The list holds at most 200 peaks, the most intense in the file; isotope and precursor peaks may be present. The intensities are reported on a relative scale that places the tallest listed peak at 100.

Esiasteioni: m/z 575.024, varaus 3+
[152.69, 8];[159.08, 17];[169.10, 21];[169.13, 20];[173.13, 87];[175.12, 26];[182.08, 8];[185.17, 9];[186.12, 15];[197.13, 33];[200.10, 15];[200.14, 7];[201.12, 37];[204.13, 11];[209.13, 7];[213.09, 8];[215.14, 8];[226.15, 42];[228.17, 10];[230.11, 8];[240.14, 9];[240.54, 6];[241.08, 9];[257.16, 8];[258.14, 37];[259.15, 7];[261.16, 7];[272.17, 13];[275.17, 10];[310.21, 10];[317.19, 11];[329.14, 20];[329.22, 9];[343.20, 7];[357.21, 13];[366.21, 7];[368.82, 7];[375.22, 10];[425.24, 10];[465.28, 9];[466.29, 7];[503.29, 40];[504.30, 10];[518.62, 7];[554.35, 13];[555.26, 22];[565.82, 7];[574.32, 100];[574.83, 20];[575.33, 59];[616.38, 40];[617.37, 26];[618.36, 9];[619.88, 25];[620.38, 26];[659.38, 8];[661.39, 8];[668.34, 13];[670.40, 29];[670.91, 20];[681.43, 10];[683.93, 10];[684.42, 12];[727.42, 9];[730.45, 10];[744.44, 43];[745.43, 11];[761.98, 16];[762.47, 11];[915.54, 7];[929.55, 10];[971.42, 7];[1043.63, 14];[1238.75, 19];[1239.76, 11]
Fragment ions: 169.13 internal-PV-CO, 173.13 a2, 175.12 y1, 197.13 internal-PV, 201.12 b2, 226.15 internal-KP, 228.17 internal-VK, 240.14 b3-H2O, 258.14 b3, 259.15 b3 M+1, 310.21 internal-PVL, 317.19 y3, 357.21 b4, 465.28 y8²⁺, 503.29 y5, 504.30 y5 M+1, 554.35 b10²⁺, 616.38 y6, 619.88 y11²⁺, 620.38 y11²⁺ M+1, 681.43 b7, 683.93 y12²⁺, 730.45 b14-H2O²⁺, 744.44 y7, 761.98 y14²⁺, 762.47 y14²⁺ M+1, 929.55 y8, 1238.75 y11, 1239.76 y11 M+1
Plausible peptides:
#1 SLGVKPVLK[+57.0215]QISVAAR [strong]
Chemical formula: C77H139N23O21; Theoretical neutral mass: 1722.0516 Da; Explained intensity: 50%; Bonds covered: 11 of 15; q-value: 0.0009; Source protein: Amino-acid-binding periplasmic abc transporter protein (Rmet_0690, Q1LQK0); Location: 77-92; Taxon: Cupriavidus metallidurans; Order not shown by the fragments: S1-L2, P6-V7, S12-V13

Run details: Sample organism: Cupriavidus metallidurans CH34. Digestion was done with trypsin. Spectra were recorded on Orbitrap Exploris 480 using HCD fragmentation.